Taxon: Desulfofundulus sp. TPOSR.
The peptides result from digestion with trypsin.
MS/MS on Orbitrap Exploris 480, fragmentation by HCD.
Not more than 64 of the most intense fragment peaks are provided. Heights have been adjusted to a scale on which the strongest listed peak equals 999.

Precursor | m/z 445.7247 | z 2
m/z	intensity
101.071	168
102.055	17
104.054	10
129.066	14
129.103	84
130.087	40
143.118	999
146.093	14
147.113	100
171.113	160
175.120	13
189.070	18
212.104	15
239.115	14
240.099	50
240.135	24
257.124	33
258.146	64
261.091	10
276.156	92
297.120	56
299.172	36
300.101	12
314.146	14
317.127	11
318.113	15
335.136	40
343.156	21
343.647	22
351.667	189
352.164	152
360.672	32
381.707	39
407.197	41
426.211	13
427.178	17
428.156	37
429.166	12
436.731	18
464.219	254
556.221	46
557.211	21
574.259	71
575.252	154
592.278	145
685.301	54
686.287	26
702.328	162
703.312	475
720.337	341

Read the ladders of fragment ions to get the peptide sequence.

Precursor neutral mass is 889.435 Da (m/z 445.7247, charge state 2+).

y series, read from the C-terminus, beginning at water plus a proton (19.018):
y1 147.113: +128.095 = K
y2 276.156: +129.043 = E
y3 407.197: +131.041 = M
y4 464.219: +57.022 = G
y5 592.278: +128.059 = Q
y6 720.337: +128.059 = Q
MH+ minus the last y ion: 170.11 = possibly A + V, or G + L/I

Stepping through the b ions from the N-terminus, beginning from a proton (1.007):
b2 171.113: +170.106 = possibly A + V, or G + L/I
b3 299.172: +128.059 = Q

From these steps alone: {170.106}QQGMEK.

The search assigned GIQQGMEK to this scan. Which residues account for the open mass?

Gap 170.106 -> GI (170.106)
Total: 889.433 Da calculated, 889.435 Da from the precursor.

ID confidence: 99%
Interpreted peaks:
143.118: a2
703.312: y6-NH3
720.337: y6
464.219: y4
351.667: y6-H2O++
101.071: Q immonium
702.328: y6-H2O
171.113: b2
575.252: y5-NH3
592.278: y5
147.113: y1
276.156: y2
129.103: y1-H2O
258.146: y2-H2O
407.197: y3
130.087: y1-NH3
299.172: b3
257.124: int. QQ
360.672: y6++
189.070: int. GM
102.055: E immonium
318.113: int. GME
314.146: int. QQG
300.101: int. GME-H2O
317.127: int. QGM
104.054: M immonium
261.091: int. ME